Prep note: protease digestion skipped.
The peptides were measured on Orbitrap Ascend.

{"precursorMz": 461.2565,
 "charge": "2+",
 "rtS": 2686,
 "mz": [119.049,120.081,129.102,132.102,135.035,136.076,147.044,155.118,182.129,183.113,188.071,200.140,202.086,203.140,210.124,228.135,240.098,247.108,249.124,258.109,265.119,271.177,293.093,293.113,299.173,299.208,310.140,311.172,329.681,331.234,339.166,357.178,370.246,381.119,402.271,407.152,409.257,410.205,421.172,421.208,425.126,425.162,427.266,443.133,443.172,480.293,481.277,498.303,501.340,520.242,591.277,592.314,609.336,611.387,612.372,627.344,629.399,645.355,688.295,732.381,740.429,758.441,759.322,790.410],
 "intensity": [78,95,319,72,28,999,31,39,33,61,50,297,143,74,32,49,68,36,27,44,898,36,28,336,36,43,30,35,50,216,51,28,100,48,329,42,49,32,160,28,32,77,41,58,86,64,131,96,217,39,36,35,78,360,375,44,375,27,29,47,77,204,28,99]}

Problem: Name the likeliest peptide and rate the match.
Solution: YEQVAKAL
Est. probability: 99%

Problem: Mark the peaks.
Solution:
132.102 y1
136.076 immonium Y
200.140 int AK
203.140 y2
228.135 int QV
240.098 int EQ-H2O
258.109 int EQ
265.119 a2
271.177 int AKA
293.113 b2
299.173 int QVA
299.208 int VAK
331.234 y3
339.166 int EQV-H2O
357.178 int EQV
370.246 int VAKA
402.271 y4
421.172 b3
427.266 int QVAK
501.340 y5
520.242 b4
591.277 b5
612.372 y6-NH3
629.399 y6
740.429 y7-H2O
758.441 y7
790.410 b7

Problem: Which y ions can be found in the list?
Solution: y1, y2, y3, y4, y5, y6 and y7.

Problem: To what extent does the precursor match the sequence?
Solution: The calculated value is m/z 461.2556, and the resulting error is +1.9 ppm.

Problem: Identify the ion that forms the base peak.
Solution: m/z 136.076: immonium Y, the immonium ion of tyrosine.

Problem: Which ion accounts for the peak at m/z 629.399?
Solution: Peak m/z 629.399 -> y6: the last 6 residues (QVAKAL), charge 1+.